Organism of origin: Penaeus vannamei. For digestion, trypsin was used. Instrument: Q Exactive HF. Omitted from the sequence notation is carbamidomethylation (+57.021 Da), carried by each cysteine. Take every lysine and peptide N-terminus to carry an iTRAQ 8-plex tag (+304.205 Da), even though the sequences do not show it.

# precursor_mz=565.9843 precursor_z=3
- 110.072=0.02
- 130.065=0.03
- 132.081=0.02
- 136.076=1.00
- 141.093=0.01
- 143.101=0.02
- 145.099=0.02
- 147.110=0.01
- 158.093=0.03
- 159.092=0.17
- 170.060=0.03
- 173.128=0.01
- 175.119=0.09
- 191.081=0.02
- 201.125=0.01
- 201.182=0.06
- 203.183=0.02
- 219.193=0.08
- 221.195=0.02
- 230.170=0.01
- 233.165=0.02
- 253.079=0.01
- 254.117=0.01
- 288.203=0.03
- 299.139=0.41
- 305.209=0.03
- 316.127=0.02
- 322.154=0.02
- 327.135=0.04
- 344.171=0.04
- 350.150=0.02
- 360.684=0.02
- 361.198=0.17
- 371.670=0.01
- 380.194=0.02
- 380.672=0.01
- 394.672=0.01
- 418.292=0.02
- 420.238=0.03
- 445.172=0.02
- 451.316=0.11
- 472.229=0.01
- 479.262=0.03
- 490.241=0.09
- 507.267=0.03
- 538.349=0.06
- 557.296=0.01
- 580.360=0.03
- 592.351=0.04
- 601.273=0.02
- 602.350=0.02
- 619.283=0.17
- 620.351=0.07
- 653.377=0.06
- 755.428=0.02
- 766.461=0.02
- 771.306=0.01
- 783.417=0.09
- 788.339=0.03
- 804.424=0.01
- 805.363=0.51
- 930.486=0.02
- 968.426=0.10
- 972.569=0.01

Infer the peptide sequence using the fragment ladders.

Precursor m/z 565.9843 at 3+ works out to 1694.931 Da neutral mass.

y series, C-terminal residue first, counted from water plus a proton (19.018):
y1 451.316: +432.298 = K(+304.21)
y2 538.349: +87.033 = S
y3 653.377: +115.028 = D
y4 766.461: +113.084 = L/I
Last y ion to whole peptide (MH+): 929.48 = an unassigned stretch

b ions: N-terminus first, starting mass one proton (1.007):
b1 420.238: +419.231 = D with the terminal +304.21
b2 507.267: +87.029 = S
b3 620.351: +113.084 = L/I
b4 783.417: +163.066 = Y
b5 930.486: +147.069 = F

Match = DSLYFLDSK, mass (calc.) = 1694.934 Da. Caveat: nothing in these steps tells L from I.

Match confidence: 99%
Marked peaks: immonium Y 136.076 | b1 420.238 | y1 451.316 | b2 507.267 | y2 538.349 | b3-H2O 602.350 | b3 620.351 | y3 653.377 | y4 766.461 | b4 783.417 | b5 930.486